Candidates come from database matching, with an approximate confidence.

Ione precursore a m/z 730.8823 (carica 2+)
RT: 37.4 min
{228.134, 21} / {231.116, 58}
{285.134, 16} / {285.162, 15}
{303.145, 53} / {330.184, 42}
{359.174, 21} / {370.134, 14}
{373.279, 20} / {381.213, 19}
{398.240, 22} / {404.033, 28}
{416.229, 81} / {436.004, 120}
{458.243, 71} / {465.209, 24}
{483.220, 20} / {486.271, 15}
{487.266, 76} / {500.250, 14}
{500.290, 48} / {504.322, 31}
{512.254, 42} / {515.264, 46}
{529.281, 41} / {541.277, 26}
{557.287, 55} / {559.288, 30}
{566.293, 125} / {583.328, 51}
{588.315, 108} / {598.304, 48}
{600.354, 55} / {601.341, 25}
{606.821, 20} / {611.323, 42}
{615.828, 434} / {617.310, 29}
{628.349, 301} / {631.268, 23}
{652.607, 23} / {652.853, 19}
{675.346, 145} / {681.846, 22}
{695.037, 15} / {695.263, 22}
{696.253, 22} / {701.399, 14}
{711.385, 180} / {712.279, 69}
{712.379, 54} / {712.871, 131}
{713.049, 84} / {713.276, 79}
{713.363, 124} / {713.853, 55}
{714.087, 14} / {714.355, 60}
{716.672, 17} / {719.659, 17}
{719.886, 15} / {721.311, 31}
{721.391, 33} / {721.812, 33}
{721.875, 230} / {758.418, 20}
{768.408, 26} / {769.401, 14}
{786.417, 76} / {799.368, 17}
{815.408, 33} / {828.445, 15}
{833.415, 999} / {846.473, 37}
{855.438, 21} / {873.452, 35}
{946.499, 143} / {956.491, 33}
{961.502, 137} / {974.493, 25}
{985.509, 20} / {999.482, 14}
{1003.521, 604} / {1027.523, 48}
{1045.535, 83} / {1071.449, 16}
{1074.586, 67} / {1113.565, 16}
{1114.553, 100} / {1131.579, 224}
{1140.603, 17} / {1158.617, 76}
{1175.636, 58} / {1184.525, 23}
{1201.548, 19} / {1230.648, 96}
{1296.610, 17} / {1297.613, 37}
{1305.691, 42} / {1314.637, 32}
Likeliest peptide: VMVQGITGSTALFH (almost certain)
Modifications: none
Chemical formula: C65H105N17O19S
Intensity explained: 71%
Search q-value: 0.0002
Protein match: Succinate--CoA ligase [ADP-forming] subunit alpha (sucD, P66866)
Protein positions: 11-24
Observed mass: 1459.750 Da
Peptide ends: one end was not made by the enzyme
Peak annotations: {"303.145": "y2 +FH", "416.229": "y3 +L", "487.266": "y4 +A", "588.315": "y5 +T", "675.346": "y6 +S", "833.415": "y8 +TG", "946.499": "y9 +I", "1003.521": "y10 +G", "1131.579": "y11 +Q", "566.293": "y11++", "1230.648": "y12 +V", "615.828": "y12++", "231.116": "b2 +VM", "330.184": "b3 +V", "458.243": "b4 +Q", "515.264": "b5 +G", "628.349": "b6 +I", "786.417": "b8 +TG", "873.452": "b9 +S", "974.493": "b10 +T", "1045.535": "b11 +A", "1158.617": "b12 +L", "1305.691": "b13 +F", "285.134": "y2-H2O", "714.355": "y7-H2O", "815.408": "y8-H2O", "985.509": "y10-H2O", "1113.565": "y11-H2O", "1114.553": "y11-NH3", "557.287": "y11-H2O++", "606.821": "y12-H2O++", "611.323": "b6-NH3", "711.385": "b7-H2O", "768.408": "b8-H2O", "855.438": "b9-H2O", "956.491": "b10-H2O", "1027.523": "b11-H2O", "1140.603": "b12-H2O", "600.354": "a6", "758.418": "a8", "721.875": "p-H2O++", "228.134": "internal VQ", "359.174": "internal MVQ", "398.240": "internal VQGI"}

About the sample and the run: Material from Staphylococcus aureus was analysed. Proteolysis was carried out with trypsin. Instrument = LTQ Orbitrap; fragmentation = CID.